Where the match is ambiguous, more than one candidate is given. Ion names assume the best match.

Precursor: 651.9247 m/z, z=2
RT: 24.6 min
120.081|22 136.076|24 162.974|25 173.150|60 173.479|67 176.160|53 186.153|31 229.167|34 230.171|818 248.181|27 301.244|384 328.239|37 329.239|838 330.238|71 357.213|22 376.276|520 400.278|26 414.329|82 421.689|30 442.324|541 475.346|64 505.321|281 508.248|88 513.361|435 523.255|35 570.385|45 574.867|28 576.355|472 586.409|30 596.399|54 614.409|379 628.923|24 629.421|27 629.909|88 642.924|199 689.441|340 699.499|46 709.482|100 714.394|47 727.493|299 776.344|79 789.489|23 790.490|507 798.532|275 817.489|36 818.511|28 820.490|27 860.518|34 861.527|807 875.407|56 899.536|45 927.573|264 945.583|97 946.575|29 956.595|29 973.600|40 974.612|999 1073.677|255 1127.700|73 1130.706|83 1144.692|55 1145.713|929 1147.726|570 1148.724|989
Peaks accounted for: y1 +K[TMT6plex] (376.276) | y2 +E (505.321) | y3 +A (576.355) | y4 +L (689.441) | y5 +T (790.490) | y6 +A (861.527) | y7 +I (974.612) | b1 +[TMT6plex]-V (329.239) | b2 +I (442.324) | b3 +A (513.361) | b4 +T (614.409) | b5 +L (727.493) | b6 +A (798.532) | b7 +E (927.573) | y7-H2O (956.595) | b4-H2O (596.399) | b5-H2O (709.482) | a1 (301.244) | a2 (414.329) | a5 (699.499) | p-H2O++ (642.924) | internal-ATLA (357.213) | whole tag (230.171)
Top candidate: [TMT6plex]-VIATLAEK[TMT6plex] (confidence 0.99)
Chemical formula: C54[13C]8H109N11[15N]2O16
Mass error: +1.9 ppm
Bond coverage: 7 of 7
Protein match: Clathrin heavy chain (CHLRE_02g101400v5, A0A2K3E2B8)
Residues: 499-506
Neutral mass: 1301.835 Da
Residues whose order the peaks leave open: none

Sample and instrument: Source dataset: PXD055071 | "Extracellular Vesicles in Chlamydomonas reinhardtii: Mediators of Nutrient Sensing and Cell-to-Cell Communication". Taxonomy: Chlamydomonas reinhardtii. Conditions of this sample: material: extracellular vesicles from culture medium. The sample was digested using trypsin. Acquisition: HCD on Orbitrap Fusion.